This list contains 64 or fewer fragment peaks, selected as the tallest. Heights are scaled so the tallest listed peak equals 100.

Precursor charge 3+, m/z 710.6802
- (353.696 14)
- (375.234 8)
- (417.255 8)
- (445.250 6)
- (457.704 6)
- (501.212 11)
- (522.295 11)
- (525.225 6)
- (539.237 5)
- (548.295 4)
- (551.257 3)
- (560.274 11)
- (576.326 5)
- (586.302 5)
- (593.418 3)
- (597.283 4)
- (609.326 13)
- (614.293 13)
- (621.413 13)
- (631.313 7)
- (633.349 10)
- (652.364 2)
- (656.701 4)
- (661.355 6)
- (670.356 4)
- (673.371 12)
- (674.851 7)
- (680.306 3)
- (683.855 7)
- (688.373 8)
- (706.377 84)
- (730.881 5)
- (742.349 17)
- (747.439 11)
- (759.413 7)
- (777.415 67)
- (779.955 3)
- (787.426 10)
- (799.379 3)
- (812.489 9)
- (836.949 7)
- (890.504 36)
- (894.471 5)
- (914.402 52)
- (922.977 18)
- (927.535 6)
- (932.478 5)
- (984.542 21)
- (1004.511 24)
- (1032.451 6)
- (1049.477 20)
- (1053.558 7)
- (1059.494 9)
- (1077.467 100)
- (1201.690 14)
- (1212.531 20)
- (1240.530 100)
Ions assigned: {"b10": 1240.530, "b9": 1077.467, "y6": 706.377, "y7": 777.415, "b8": 914.402, "y8": 890.504, "a9": 1049.477, "a10": 1212.531, "b6": 742.349, "y6^2": 353.696, "b5": 614.293, "y5": 609.326, "int. PSFLD": 560.274, "b4": 501.212, "y4": 522.295, "y6-18": 688.373, "y7-18": 759.413, "y9": 1053.558, "b8^2": 457.704, "a5": 586.302, "b9^2": 539.237, "b7": 799.379}
Shortlist:
1. SFEHLQGDYYIAPSFLDK (prob. 0.99)
Modifications: none; Molecular formula: C100H140N22O30; Share of listed intensity explained: 69%; Observed mass: 2129.019 Da

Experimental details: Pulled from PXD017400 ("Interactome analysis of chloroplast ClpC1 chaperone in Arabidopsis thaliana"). Species: Arabidopsis thaliana. Conditions of this sample: material: rosette leaf, StrepTactin affinity eluate. Protein cleavage by trypsin. Data were collected on Q Exactive.